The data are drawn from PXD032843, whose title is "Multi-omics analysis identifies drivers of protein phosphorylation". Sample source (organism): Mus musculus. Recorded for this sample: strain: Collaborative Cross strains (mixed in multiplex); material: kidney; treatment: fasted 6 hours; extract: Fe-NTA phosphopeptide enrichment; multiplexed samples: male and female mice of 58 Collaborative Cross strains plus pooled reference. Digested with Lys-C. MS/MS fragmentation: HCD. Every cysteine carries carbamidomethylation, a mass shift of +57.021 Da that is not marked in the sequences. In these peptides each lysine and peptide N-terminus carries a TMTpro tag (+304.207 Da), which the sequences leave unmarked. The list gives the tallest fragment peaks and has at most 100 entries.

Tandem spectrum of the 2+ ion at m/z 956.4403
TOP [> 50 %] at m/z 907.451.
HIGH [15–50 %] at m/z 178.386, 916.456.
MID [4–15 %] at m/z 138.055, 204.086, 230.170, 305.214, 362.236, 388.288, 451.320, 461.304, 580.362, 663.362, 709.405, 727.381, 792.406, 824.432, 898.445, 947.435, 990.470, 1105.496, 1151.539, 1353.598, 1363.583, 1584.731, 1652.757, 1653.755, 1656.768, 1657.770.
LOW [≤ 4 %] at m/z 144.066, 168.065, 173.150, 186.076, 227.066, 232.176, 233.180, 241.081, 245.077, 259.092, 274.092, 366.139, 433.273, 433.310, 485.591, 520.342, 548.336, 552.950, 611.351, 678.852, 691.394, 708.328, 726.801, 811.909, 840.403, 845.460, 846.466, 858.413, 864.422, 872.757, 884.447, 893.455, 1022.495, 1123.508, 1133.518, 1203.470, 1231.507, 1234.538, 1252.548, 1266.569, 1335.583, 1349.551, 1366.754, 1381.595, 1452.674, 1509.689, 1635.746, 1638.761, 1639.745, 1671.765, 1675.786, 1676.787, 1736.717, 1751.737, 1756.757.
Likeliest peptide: GVSDEDT[Phospho]DEEK
Probability: 0.99
Modified residues: phosphorylation on T7; Elemental formula: C63[13C]14H125N14[15N]4O35P; Bond coverage: 9 of 10; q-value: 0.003; Protein: Rab GTPase-activating protein 1 (Rabgap1, A2AWA9); Taxon: Mus musculus; Residues the ladder does not order: D6-T7
Annotation:
- 451.320: y1
- 580.362: y2
- 709.405: y3
- 824.432: y4
- 362.236: b1
- 461.304: b2
- 548.336: b3
- 663.362: b4
- 792.406: b5
- 1203.470: b8
- 691.394: y3-H2O
- 1022.495: y6-H3PO4
- 1151.539: y7-H3PO4
- 1231.507: y7-H2O
- 1266.569: y8-H3PO4
- 1353.598: y9-H3PO4
- 1452.674: y10-H3PO4
- 990.470: b7-H3PO4
- 1105.496: b8-H3PO4
- 1234.538: b9-H3PO4
- 1363.583: b10-H3PO4
- 433.310: a2
- 520.342: a3
- 947.435: p-H2O^2
- 227.066: internal DE-H2O
- 241.081: internal EE-H2O
- 245.077: internal DE
- 259.092: internal EE
- 305.214: whole tag